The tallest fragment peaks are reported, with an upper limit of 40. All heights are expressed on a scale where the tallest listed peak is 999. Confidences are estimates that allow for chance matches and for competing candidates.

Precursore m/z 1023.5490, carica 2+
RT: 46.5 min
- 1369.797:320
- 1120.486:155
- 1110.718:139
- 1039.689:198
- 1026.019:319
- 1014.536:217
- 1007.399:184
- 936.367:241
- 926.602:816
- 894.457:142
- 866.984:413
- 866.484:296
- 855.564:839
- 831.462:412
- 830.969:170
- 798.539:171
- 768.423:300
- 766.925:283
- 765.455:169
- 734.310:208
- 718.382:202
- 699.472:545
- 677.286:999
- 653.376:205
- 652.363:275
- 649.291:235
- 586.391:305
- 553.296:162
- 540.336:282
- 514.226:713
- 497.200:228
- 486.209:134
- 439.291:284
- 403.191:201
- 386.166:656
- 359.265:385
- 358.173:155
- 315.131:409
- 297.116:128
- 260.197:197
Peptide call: DGAAAQYGSDAIAGVINIVLK (99%)
Mods: none
Theoretical neutral mass: 2045.0793 Da
Intensity explained: 76%
Backbone bonds with an ion: 14 of 20
Measured neutral mass: 2045.083 Da
Order taken from the database: D1-A4, S9-D10, N17-I18, L20-K21
Explained peaks:
b7: 677.286
y8: 855.564
y9: 926.602
b6: 514.226
b5: 386.166
y6: 699.472
y17^2+i: 866.984
b4: 315.131
y3: 359.265
y14: 1369.797
y5: 586.391
y17^2: 866.484
y15^2: 766.925
b10: 936.367
a7: 649.291
b6-NH3: 497.200
prec-H2O^2: 1014.536
b8: 734.310
y10: 1039.689
y2: 260.197
b11: 1007.399
y7: 798.539
y16^2: 830.969
a5: 358.173
b12: 1120.486
y11: 1110.718
b4-H2O: 297.116

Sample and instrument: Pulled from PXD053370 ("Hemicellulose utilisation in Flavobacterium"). The biological source of the sample is Flavobacterium sp. F52. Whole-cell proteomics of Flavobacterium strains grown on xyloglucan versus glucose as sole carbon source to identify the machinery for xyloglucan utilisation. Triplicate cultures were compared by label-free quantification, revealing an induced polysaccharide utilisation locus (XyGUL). Proteins were digested with trypsin. Instrument used: Orbitrap Fusion.